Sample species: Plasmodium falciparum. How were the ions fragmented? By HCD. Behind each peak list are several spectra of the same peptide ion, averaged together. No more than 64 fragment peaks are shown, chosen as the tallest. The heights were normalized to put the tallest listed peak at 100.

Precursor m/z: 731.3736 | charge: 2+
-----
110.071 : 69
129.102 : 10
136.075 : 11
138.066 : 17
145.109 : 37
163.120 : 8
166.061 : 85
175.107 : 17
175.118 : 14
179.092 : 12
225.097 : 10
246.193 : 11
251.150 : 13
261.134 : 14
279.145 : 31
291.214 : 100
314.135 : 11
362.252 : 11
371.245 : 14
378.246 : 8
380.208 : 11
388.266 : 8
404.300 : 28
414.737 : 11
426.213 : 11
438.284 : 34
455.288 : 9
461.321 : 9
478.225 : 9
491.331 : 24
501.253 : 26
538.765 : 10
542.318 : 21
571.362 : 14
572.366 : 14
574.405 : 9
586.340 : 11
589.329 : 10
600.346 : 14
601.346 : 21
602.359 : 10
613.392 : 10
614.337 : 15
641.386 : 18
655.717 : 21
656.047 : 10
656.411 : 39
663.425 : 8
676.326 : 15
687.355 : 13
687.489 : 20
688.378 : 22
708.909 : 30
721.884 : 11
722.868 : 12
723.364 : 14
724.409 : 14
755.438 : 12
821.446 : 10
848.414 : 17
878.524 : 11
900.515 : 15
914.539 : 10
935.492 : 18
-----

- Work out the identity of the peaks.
  291.214 y1 +K(+144.10), 438.284 y2 +F, 601.346 y3 +Y, 688.378 y4 +S, 848.414 y5 +C(+57.02), 501.253 b4, 614.337 b5 +I, 586.340 a5, 136.075 immonium Y, 145.109 tag ion, 602.359 y3 isotope

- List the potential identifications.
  {"(+144.10)-QGGNIC(+57.02)SYFK(+144.10)": "very high, 99%"}

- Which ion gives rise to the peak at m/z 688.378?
  Peak m/z 688.378 -> y4: the last 4 residues (SYFK), charge 1+.

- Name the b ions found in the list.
  b4 and b5.

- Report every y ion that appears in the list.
  y1, y2, y3, y4 and y5.